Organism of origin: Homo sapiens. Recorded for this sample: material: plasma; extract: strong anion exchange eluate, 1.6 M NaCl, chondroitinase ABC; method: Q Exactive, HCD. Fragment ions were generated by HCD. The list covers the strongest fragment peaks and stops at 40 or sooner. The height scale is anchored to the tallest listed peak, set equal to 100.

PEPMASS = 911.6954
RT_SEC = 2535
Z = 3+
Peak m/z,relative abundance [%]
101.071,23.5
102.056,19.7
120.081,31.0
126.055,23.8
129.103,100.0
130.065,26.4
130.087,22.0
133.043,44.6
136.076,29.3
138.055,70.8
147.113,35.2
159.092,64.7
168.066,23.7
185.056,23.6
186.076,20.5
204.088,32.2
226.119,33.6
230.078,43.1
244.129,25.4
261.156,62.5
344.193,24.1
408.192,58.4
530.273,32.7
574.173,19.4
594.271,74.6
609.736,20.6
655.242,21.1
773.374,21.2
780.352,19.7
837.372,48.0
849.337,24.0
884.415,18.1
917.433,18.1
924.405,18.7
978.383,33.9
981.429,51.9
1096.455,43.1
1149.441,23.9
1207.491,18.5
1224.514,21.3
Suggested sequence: DNDNDKFEGNC(cam)AEQDGSGWWM(ox)NK
Conf.: 0.99
Molecular formula: C112H157N33O44S2; Monoisotopic mass: 2732.0504 Da; Mass error: +5.1 ppm; Explained intensity: 76%; Backbone bonds with an ion: 16 of 22; From protein: Fibrinogen gamma chain (FGG, P02679); Taxon: Homo sapiens
Assigned peaks: y1-18 129.103, y4 594.271, imm W 159.092, y2 261.156, y3 408.192, y8 981.429, y6 837.372, imm C(cam) 133.043, b2 230.078, y9 1096.455, y1 147.113, b8 978.383, y4-64 530.273, imm F 120.081, y2-17 244.129, y3-64 344.193, b7 849.337, b10 1149.441, imm Q 101.071, y1-17 130.087, y10 1224.514, y6-64 773.374, b11(2+) 655.242, imm E 102.056, y5 780.352, b5 574.173, y7 924.405, y10-17 1207.491, y8-64 917.433